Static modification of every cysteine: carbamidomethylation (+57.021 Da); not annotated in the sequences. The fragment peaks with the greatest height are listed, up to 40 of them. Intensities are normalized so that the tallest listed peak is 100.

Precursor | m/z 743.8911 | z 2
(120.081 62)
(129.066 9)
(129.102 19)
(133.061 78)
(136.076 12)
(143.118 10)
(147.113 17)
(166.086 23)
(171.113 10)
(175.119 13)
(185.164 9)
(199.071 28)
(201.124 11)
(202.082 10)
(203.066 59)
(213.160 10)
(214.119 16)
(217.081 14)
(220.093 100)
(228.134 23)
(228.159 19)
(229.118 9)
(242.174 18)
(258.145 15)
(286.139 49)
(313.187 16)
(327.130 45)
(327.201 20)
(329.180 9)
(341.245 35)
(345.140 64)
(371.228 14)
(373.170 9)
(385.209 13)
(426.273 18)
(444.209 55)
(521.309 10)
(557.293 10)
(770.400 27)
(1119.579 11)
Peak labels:
133.061,y1 +N
220.093,y2 +S
217.081,b2 +DT
345.140,b3 +Q
444.209,b4 +V
557.293,b5 +I
770.400,b7 +NV
202.082,y2-H2O
203.066,y2-NH3
373.170,y4-NH3
199.071,b2-H2O
327.130,b3-H2O
143.118,int GL-CO
171.113,int GL
185.164,int VI-CO
201.124,int LS
213.160,int VI
214.119,int NV
228.134,int QV
229.118,int LD
258.145,int GLS
286.139,int LDG
313.187,int NVV
327.201,int VIN
329.180,int TQV
385.209,int VLDG
426.273,int VINV
Match: DTQVINVVLDGLSN
How sure: 0.99
Modifications: none
Precursor error: +0.1 ppm
Share of listed intensity explained: 74%
Cleavages seen: 7 of 13

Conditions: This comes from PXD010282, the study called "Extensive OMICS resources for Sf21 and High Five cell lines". The study covers Spodoptera frugiperda and Trichoplusia ni. Conditions of this sample: strain: Sf21; material: cells; extract: tryptic peptides, high pH reversed-phase prefractionated; method: MaxQuant Andromeda peak list, HCD FTMS. Digestion enzyme: trypsin. These are deconvoluted peaks, so an ion of higher charge, the precursor included, can appear at its 1+ m/z.